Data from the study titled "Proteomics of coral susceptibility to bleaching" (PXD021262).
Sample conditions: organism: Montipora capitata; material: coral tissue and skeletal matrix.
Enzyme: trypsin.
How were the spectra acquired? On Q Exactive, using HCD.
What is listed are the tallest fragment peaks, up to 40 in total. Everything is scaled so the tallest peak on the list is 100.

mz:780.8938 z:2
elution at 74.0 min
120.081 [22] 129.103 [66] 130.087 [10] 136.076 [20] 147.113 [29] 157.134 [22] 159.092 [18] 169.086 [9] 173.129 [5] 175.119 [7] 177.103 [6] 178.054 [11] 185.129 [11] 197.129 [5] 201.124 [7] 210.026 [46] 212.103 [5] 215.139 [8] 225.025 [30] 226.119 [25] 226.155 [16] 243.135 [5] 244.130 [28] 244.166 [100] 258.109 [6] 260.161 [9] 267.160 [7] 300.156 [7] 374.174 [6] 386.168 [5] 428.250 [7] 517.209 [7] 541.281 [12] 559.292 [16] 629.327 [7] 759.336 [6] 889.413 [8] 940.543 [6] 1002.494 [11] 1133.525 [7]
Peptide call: AIDKMIEMGAAADPK, secure, 99%
Modifications: none
Precursor error: +2.8 ppm
Share of listed intensity explained: 54%
Measured neutral mass: 1559.773 Da
Stretches of unproven order: A1-I2, E7-M8, G9-D13
Assigned peaks:
129.10: y1-H2O
130.09: y1-NH3
147.11: y1
157.13: a2
185.13: b2
226.16: y2-H2O
244.17: y2
258.11: internal AAD
300.16: b3
374.17: internal MIE
428.25: b4
541.28: b5-H2O
559.29: b5
629.33: y7
889.41: y9
1002.49: y10
1133.53: y11